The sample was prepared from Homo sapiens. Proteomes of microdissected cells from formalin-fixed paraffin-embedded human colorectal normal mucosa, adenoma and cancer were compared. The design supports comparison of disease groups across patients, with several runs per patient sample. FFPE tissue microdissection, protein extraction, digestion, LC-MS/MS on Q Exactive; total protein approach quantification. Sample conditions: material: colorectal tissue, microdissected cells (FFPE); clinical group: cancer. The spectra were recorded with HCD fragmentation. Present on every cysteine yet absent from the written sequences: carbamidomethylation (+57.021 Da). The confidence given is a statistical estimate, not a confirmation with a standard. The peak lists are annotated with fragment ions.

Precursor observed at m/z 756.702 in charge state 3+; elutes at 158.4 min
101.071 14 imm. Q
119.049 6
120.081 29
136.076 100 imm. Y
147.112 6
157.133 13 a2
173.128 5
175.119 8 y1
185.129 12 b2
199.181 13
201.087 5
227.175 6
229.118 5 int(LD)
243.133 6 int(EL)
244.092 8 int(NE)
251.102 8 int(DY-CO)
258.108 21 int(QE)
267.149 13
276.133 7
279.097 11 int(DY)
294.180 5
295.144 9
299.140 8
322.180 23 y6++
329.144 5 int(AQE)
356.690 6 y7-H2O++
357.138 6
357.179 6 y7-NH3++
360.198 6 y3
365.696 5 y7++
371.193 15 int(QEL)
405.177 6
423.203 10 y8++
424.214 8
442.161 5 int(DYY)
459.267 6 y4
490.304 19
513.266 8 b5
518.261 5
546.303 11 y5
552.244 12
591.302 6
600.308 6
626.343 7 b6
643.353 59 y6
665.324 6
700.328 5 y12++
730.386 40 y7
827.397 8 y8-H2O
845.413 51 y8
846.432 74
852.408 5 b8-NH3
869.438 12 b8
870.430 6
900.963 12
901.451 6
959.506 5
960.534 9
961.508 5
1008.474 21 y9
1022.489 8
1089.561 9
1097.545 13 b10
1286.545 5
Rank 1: AIAQELNELDYYDSPSVNAR
Reliability: very strong
Modified residues: none; Molecular formula: C98H150N26O36; Protein match: Alpha-actinin-1 (ACTN1, P12814); Protein positions: 456-475; Protein's organism: Homo sapiens; Measured neutral mass: 2267.084 Da